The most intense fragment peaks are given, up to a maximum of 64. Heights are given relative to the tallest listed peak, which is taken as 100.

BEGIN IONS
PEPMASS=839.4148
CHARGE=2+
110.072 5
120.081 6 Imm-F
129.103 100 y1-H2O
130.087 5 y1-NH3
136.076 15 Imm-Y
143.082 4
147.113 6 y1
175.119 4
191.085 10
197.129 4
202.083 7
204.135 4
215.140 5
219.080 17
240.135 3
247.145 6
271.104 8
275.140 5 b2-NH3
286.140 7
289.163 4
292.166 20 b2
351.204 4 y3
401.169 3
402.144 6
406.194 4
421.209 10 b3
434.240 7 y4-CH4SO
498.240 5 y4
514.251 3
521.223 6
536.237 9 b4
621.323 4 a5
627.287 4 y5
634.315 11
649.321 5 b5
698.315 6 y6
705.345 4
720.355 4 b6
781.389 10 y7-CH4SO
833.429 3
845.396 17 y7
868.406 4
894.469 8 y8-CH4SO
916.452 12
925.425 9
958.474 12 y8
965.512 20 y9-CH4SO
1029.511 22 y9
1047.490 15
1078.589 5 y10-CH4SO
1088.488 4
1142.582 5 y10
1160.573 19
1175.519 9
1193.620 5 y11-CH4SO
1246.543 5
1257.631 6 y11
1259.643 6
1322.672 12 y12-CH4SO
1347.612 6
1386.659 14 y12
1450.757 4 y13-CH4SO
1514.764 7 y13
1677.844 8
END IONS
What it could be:
1. YKEDIALFAEM[+15.9949]GFK | 0.99
Modified residues: oxidation on M11; Calculated monoisotopic mass: 1676.8120 Da; Precursor mass error: +1.8 ppm; Share of listed intensity explained: 62%; Protein's organism: Bacillus subtilis; Order not shown by the fragments: G12-F13

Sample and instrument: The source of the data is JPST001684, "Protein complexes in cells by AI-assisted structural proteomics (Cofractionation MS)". The sample under study is from Bacillus subtilis subsp. subtilis str. 168. Sample conditions: strain: 168. Protease: trypsin. Measurements were performed with Q Exactive as the instrument.